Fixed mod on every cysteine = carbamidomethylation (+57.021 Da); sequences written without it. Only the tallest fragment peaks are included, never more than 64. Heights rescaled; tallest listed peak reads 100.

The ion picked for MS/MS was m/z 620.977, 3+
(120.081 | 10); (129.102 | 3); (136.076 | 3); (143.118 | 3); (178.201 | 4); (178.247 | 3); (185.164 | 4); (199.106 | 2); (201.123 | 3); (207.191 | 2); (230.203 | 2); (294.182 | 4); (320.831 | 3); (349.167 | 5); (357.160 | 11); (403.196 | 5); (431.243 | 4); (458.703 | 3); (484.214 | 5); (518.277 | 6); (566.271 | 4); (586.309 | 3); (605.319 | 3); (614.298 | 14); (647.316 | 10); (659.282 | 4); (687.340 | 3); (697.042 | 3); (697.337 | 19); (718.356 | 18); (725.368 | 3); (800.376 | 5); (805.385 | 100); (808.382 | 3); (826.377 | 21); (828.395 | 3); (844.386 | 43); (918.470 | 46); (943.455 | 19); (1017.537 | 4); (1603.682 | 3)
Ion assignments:
294.182 → y2
431.243 → y3
518.277 → y4
647.316 → y5
718.356 → y6
805.385 → y7
403.196 → y7++
918.470 → y8
1017.537 → y9
357.160 → b3
614.298 → b6
844.386 → b8
943.455 → b9
129.102 → y1-H2O
697.337 → b7-H2O
826.377 → b8-H2O
201.123 → internal IS
120.081 → imm F
Peptide candidates:
  CPVSGLTEVISAESHFK (0.98)
Share of listed intensity explained: 82%
Bonds covered: 10 of 16
Source protein: Uncharacterized protein LOC113496305 (LOC113496305, A0A7E5VSC8)
Species: Trichoplusia ni
Residues whose order the peaks leave open: C1-V3, S4-L6, T7-E8, F16-K17

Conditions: The study's record names Spodoptera frugiperda and Trichoplusia ni. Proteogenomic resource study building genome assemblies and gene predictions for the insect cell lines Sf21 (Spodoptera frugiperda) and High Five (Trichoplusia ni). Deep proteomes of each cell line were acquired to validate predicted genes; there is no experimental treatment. Experimental condition: strain: High Five; material: cells; extract: tryptic peptides, high pH reversed-phase prefractionated; method: MaxQuant Andromeda peak list, HCD FTMS. The protease used was trypsin. Peaks come from MaxQuant's processed lists, in which most multiply charged fragments are given as 1+.